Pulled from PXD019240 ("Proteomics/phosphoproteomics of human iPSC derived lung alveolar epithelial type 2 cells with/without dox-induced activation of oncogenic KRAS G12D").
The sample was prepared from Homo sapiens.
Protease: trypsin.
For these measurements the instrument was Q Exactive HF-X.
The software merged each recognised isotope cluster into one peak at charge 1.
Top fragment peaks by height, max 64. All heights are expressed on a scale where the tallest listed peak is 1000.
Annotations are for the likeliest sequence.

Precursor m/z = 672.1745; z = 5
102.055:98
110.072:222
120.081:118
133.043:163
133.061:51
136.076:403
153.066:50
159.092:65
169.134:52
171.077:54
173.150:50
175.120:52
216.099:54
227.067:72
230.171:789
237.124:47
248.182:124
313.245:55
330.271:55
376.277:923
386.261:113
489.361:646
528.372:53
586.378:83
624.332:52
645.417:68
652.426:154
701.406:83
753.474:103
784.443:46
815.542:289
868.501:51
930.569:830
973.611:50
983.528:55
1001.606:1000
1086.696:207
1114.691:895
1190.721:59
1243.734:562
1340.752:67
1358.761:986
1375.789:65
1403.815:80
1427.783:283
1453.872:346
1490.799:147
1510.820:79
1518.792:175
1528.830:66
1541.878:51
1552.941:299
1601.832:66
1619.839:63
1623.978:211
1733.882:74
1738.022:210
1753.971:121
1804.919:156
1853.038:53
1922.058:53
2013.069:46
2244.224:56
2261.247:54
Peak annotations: 376.277 -> y1; 489.361 -> y2; 652.426 -> y3; 753.474 -> y4; 868.501 -> y5; 983.528 -> y6; 1453.872 -> y8; 1552.941 -> y9; 1623.978 -> y10; 1738.022 -> y11; 815.542 -> b3; 930.569 -> b4; 1001.606 -> b5; 1114.691 -> b6; 1243.734 -> b7; 1358.761 -> b8; 1518.792 -> b9; 1619.839 -> b10; 1733.882 -> b11; 1804.919 -> b12; 2261.247 -> b14; 1340.752 -> b8-18; 1601.832 -> b10-18; 2244.224 -> b14-17; 973.611 -> a5; 1086.696 -> a6; 1490.799 -> a9; 216.099 -> TN internal; 528.372 -> AVK[+229.1629] internal; 586.378 -> K[+229.1629]LD internal; 701.406 -> K[+229.1629]LDD internal; 102.055 -> imm. E; 133.043 -> imm. C(cam); 136.076 -> imm. Y; 230.171 -> cleaved tag
Best match: [+229.1629]-K[+229.1629]LDDAIEDC[+57.0215]TNAVK[+229.1629]LDDTYIK[+229.1629]
Confidence: confident
Chemical formula: C136[13C]16H250N30[15N]4O47S; Matched intensity: 82%; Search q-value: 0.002; From protein: DnaJ homolog subfamily C member 7 (DNAJC7, Q99615); Organism: Homo sapiens; Residues the ladder does not order: K1-D3